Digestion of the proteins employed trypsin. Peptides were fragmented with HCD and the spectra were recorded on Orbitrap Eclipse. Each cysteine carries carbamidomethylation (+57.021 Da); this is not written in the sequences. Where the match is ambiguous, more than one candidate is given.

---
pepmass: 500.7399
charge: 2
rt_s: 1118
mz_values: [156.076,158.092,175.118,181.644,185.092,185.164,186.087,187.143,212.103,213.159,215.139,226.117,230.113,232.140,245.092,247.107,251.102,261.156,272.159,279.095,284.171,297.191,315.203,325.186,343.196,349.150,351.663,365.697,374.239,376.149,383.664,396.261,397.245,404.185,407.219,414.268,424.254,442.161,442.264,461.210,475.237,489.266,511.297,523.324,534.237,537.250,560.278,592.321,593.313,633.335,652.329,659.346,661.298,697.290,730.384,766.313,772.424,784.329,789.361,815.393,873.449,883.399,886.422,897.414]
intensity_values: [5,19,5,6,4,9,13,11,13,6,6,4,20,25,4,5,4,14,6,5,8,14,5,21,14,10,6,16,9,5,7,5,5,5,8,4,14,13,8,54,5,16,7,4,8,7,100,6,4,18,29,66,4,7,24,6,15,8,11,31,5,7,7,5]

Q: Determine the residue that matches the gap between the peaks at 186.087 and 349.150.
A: The residue matching the gap of 163.063 is tyrosine (Y), residue mass 163.063.

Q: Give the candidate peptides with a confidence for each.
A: NAYYDINK
Certainty: very high

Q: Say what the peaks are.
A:
815.393 → y6
652.329 → y5
158.092 → a2
489.266 → y4
261.156 → y2
186.087 → b2
349.150 → b3
374.239 → y3
886.422 → y7

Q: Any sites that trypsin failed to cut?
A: Count: 0.